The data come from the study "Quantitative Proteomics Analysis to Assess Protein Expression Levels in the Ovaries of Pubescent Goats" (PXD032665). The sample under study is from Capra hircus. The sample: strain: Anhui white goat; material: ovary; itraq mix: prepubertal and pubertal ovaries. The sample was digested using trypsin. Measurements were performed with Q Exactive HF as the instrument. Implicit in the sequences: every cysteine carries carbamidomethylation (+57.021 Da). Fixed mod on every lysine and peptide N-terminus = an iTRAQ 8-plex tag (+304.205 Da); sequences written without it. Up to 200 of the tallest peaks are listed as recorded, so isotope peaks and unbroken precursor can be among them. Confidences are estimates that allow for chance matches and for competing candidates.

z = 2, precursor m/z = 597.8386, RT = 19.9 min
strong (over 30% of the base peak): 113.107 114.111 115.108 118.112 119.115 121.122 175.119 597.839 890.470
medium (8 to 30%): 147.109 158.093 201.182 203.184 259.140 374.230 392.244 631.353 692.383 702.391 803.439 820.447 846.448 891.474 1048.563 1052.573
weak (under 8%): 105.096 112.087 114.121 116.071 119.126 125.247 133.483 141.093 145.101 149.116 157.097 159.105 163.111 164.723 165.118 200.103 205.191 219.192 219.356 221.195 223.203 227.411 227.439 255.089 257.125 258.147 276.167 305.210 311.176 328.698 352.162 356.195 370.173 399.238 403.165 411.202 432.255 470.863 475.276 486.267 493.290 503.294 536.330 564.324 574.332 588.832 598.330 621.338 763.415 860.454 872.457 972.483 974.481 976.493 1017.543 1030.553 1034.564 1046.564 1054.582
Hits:
  STAGAAGVTR (99%)
Chemical formula: C42[13C]7H87N16[15N]O17
Theoretical neutral mass: 1193.6671 Da
Mass error: -3.7 ppm
Bond coverage: 9 of 9
From protein: Dehydrogenase/reductase SDR family member 11 (DHRS11, A0A8C2RT50)
Assigned peaks: y1 175.119, y2 276.167, y4 432.255, y5 503.294, y6 574.332, y7 631.353, y8 702.391, y9 803.439, b1 392.244, b2 493.290, b3 564.324, b5 692.383, b6 763.415, b7 820.447, y1-NH3 158.093, y2-NH3 259.140, y5-NH3 486.267, b2-H2O 475.276, a3 536.330, precursor-H2O^2 588.832, precursor^2 597.839, AGA internal 200.103, GAAG internal 257.125, immonium R-NH3 112.087, whole tag 305.210, tag reporter 113.107, tag reporter 114.111, tag reporter 114.121, tag reporter 115.108, tag reporter 118.112, tag reporter 119.115, tag reporter 121.122